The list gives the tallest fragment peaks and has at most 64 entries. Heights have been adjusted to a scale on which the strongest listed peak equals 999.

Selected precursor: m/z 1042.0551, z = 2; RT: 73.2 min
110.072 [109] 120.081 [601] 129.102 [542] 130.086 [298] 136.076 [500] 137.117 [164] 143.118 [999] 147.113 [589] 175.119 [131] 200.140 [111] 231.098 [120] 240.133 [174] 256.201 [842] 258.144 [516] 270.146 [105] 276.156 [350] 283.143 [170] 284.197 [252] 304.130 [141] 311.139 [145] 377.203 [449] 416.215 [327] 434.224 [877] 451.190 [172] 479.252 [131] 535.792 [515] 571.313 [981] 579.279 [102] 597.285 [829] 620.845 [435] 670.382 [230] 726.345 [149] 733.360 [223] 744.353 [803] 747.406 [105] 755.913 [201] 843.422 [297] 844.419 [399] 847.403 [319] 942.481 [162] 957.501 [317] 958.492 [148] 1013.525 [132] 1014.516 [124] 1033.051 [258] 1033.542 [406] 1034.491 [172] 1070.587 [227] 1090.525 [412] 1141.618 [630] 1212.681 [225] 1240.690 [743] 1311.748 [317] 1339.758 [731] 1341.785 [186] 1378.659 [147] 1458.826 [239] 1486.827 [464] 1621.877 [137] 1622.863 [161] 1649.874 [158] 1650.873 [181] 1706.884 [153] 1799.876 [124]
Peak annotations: [(120.081, "F immonium"), (129.102, "y1-18"), (130.086, "y1-17"), (136.076, "Y immonium"), (143.118, "a1"), (147.113, "y1"), (231.098, "internal TE"), (256.201, "a2"), (258.144, "y2-18"), (276.156, "y2"), (283.143, "internal FY-28"), (284.197, "b2"), (311.139, "internal FY"), (377.203, "y3"), (416.215, "y4-18"), (434.224, "y4"), (535.792, "b9(2+)"), (571.313, "b10(2+)"), (579.279, "y5-18"), (597.285, "y5"), (620.845, "b11(2+)"), (670.382, "b12(2+)"), (726.345, "y6-18"), (744.353, "y6"), (747.406, "y13-17(2+)"), (755.913, "y13(2+)"), (843.422, "y7"), (844.419, "b7"), (942.481, "y8"), (957.501, "b8"), (1013.525, "y9"), (1033.051, "p-18(2+)"), (1033.542, "p-17(2+)"), (1070.587, "b9"), (1141.618, "b10"), (1240.690, "b11"), (1339.758, "b12"), (1458.826, "a13"), (1486.827, "b13"), (1649.874, "b14"), (1650.873, "b14 13C"), (1706.884, "b15")]
Top hit: (+57.02)-IISSDRDLLAVVFYGTEK (0.55); alternatively IISSD(+57.02)RDLLAVVFYGTEK (0.05)
Positional isomers that this scan does not fully resolve.

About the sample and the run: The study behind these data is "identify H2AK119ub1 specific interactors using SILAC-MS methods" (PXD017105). Sample organism: Homo sapiens. Sample details: strain: HEK293T; material: nuclear extract pull-down; extract: mononucleosome pull-down, in-gel digest; bait: H2AK119ub1 mononucleosome and unmodified H2A mononucleosome mixed. The proteins had been digested by trypsin. The instrument in this experiment was Q Exactive; ions were fragmented by HCD.